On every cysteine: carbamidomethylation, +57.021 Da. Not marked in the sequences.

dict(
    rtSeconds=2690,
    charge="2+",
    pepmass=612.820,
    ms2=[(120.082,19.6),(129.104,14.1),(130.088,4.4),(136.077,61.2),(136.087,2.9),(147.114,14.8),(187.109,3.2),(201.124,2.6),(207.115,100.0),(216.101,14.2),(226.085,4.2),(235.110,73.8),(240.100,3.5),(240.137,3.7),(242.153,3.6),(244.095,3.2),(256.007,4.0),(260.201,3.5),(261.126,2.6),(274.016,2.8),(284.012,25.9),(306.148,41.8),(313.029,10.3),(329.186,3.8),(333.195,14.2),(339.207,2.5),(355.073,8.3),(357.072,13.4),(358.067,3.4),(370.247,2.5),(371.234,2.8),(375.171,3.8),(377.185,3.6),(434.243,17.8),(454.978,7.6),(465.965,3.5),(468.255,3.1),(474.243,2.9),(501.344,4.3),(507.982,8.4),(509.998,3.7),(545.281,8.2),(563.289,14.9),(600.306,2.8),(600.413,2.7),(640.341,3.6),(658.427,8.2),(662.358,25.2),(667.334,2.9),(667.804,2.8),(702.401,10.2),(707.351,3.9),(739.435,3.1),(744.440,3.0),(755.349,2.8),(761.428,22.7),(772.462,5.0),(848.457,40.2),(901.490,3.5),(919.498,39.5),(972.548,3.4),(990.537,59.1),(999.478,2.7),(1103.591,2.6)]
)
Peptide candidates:
  AYAASVVETWK | secure
PTMs: none
Monoisotopic mass: 1223.6186 Da
Backbone bonds with an ion: 9 of 10
Protein's organism: Homo sapiens
Assignments: 207.115: a2, 235.110: b2, 136.077: imm(Y), 990.537: y9, 306.148: b3, 848.457: y7, 919.498: y8, 662.358: b7, 761.428: y6, 434.243: y3, 563.289: b6, 147.114: y1, 333.195: y2, 129.104: y1-H2O, 545.281: b6-H2O, 130.088: y1-NH3, 329.186: AASV internal, 377.185: b4, 901.490: y8-H2O, 187.109: SV internal

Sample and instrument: The sample originates from Homo sapiens. MS2 fragmentation method: HCD.